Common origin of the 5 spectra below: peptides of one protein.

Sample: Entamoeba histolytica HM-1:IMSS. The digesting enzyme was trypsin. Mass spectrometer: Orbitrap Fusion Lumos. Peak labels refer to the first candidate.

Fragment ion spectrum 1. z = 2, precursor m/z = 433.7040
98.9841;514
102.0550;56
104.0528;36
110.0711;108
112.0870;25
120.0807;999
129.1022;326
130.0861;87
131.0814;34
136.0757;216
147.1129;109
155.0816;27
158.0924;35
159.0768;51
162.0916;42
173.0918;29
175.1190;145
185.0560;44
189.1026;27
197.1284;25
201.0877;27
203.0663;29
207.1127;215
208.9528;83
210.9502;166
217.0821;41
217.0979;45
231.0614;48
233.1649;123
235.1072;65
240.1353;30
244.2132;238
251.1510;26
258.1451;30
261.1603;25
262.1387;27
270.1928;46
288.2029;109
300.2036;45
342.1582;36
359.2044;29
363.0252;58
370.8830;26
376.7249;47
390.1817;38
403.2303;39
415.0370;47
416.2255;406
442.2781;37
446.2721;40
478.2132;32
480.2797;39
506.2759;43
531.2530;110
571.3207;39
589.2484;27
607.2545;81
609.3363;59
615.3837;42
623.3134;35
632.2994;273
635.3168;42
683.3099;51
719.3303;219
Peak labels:
175.1190	y1
359.2044	y3
416.2255	y4
531.2530	y5
632.2994	y6
719.3303	y7
235.1072	b2
158.0924	y1-NH3
217.0979	b2-H2O
207.1127	a2
155.0816	internal-GP
217.0821	internal-TD
112.0870	imm. R-NH3
120.0807	imm. F
Suggested sequence: FSTDGPSR
Certainty: 99%
Next best: -

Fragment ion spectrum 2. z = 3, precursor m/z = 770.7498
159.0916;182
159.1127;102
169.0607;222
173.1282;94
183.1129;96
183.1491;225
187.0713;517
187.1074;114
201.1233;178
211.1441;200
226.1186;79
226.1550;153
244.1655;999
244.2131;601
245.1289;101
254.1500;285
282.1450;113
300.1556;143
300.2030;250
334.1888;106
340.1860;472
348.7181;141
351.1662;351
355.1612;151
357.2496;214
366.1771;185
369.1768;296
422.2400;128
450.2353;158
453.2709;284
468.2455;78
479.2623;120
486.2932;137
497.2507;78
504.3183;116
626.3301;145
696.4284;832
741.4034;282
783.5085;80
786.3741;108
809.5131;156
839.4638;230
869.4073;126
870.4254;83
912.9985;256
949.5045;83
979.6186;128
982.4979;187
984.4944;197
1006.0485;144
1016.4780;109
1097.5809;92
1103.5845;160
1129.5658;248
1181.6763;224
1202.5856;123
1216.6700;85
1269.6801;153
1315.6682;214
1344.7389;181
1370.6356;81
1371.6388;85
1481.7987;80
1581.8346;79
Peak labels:
244.1655	y2
357.2496	y3
486.2932	y4
696.4284	y6
348.7181	y6(2+)
809.5131	y7
979.6186	y9
1181.6763	y11
1344.7389	y12
1481.7987	y13
741.4034	y13(2+)
839.4638	y15(2+)
912.9985	y16(2+)
1006.0485	y18(2+)
187.0713	b2
300.1556	b3
1129.5658	b10
226.1550	y2-H2O
169.0607	b2-H2O
282.1450	b3-H2O
369.1768	b4-H2O
468.2455	b5-H2O
1370.6356	b13-H2O
159.1127	internal-SV-CO
173.1282	internal-IS-CO
183.1129	internal-IS-H2O
183.1491	internal-IP-CO
187.1074	internal-SV
201.1233	internal-IS
211.1441	internal-IP
245.1289	internal-FP
334.1888	internal-PVH
340.1860	internal-PIE
453.2709	internal-IPIE
497.2507	internal-PVHY
1371.6388	b13-H2O+i
Suggested sequence: EGISVFPVHYSDGIIPIELPK
Certainty: 99%
Next best: -

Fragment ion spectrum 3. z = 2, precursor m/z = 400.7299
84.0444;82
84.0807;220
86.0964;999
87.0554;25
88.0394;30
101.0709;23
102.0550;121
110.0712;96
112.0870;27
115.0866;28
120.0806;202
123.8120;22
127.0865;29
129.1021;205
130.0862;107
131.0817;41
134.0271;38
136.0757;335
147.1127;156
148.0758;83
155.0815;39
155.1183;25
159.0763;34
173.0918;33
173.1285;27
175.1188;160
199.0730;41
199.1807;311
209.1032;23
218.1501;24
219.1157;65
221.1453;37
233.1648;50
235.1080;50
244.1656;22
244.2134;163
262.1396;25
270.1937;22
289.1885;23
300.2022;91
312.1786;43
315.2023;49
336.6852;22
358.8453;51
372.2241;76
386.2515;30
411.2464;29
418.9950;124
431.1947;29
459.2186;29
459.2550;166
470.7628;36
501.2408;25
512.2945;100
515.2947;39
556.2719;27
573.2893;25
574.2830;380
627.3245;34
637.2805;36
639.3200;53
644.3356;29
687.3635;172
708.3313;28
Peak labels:
147.1127	y1
218.1501	y2
315.2023	y3
372.2241	y4
459.2550	y5
574.2830	y6
687.3635	y7
129.1021	y1-H2O
130.0862	y1-NH3
556.2719	y6-H2O
199.1807	a2
127.0865	internal-GP-CO
155.0815	internal-GP
84.0807	imm. K-NH3
86.0964	imm. L/I
88.0394	imm. D
Suggested sequence: IIDSGPAK
Certainty: 99%
Next best: -

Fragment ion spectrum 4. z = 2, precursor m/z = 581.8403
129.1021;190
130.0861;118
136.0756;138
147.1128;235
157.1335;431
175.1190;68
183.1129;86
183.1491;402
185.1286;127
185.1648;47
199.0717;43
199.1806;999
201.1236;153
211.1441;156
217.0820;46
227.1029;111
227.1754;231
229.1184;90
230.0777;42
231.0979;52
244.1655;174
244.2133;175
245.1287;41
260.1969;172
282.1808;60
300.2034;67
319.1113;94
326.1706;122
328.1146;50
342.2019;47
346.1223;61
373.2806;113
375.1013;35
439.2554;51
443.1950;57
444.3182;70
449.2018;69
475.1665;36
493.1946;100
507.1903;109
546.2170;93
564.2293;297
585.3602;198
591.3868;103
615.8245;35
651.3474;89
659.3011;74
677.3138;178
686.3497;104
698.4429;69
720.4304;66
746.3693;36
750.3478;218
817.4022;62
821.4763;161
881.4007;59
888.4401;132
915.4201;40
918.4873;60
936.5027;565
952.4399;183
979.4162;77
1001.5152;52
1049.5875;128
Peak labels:
147.1128	y1
260.1969	y2
373.2806	y3
444.3182	y4
591.3868	y5
720.4304	y6
821.4763	y7
936.5027	y8
1049.5875	y9
227.1754	b2
342.2019	b3
129.1021	y1-H2O
130.0861	y1-NH3
918.4873	y8-H2O
199.1806	a2
328.1146	internal-DTE-H2O
346.1223	internal-DTE
449.2018	internal-TEFA
493.1946	internal-DTEF
Suggested sequence: LLDTEFAIIK
Certainty: 99%
Next best: -

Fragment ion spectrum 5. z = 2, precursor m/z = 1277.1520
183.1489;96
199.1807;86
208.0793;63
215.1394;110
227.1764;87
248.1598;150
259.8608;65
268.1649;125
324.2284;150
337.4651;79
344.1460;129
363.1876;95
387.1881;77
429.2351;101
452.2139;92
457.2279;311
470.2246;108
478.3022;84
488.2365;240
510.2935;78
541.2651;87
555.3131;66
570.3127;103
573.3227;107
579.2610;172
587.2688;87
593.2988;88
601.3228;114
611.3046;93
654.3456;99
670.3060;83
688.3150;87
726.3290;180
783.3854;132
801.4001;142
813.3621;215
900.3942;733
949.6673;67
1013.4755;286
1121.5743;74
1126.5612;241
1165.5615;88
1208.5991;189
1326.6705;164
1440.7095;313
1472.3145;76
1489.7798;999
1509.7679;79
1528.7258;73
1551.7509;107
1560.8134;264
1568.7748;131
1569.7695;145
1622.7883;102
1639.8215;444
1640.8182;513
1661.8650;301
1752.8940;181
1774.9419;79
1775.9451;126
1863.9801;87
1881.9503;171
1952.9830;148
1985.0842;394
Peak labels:
248.1598	y2
363.1876	y3
579.2610	y5
726.3290	y6
813.3621	y7
900.3942	y8
1013.4755	y9
1126.5612	y10
1326.6705	y12
1440.7095	y13
1568.7748	y14
1639.8215	y15
1752.8940	y16
1881.9503	y17
1952.9830	y18
215.1394	b2
488.2365	b5
601.3228	b6
801.4001	b8
1551.7509	y14-NH3
1622.7883	y15-NH3
268.1649	b3-H2O
470.2246	b5-H2O
654.3456	b7-H2O
783.3854	b8-H2O
573.3227	a6
199.1807	internal-LL-CO
227.1764	internal-LL
387.1881	internal-ASDI
1569.7695	y14+i
1640.8182	y15+i
Suggested sequence: LTASDIAEIAQNSLLISSFSEDTK
Certainty: 99%
Next best: -

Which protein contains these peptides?
AMP deaminase, putative (EHI_120890, C4M7Q5).

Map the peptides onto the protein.
EGISVFPVHYSDGIIPIELPK (138-158), IIDSGPAK (202-209), LLDTEFAIIK (654-663), FSTDGPSR (814-821), LTASDIAEIAQNSLLISSFSEDTK (1246-1269).

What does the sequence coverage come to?
Coverage = 71/1327 residues = 5%.